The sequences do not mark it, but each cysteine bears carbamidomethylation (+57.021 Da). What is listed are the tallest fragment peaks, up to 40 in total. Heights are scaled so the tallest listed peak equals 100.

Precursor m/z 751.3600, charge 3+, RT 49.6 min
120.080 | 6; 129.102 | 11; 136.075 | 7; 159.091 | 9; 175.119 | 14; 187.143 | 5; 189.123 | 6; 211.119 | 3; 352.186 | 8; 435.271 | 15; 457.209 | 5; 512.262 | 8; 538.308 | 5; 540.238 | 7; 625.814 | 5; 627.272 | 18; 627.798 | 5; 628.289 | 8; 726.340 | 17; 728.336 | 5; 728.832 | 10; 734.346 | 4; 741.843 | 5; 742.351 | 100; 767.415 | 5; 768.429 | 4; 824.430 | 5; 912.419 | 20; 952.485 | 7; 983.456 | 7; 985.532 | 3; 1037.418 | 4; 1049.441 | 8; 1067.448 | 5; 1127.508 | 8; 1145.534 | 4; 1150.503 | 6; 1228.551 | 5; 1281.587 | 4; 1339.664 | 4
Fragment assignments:
175.12  y1
540.24  y4
627.27  y5
726.34  y6
912.42  y7
983.46  y8
1127.51  y10
1228.55  y11
538.31  b5
767.42  b7
824.43  b8
952.49  b9
512.26  b10(2+)
1339.66  b14
1281.59  y12-18
625.81  b13-18(2+)
136.08  Imm-Y
159.09  Imm-W
Sequence: RPGVQTQGQATGSAWVSSYDR with an M+1 precursor (fairly confident, 85%); alternatively something else (doubtful, 15%)
PTMs: none | Calculated mass: 2250.0778 Da | Explained intensity: 40% | Source protein: Cornulin (CRNN, Q9UBG3) | Location: 149-169

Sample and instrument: Taxon: Homo sapiens. Fragmentation method: HCD.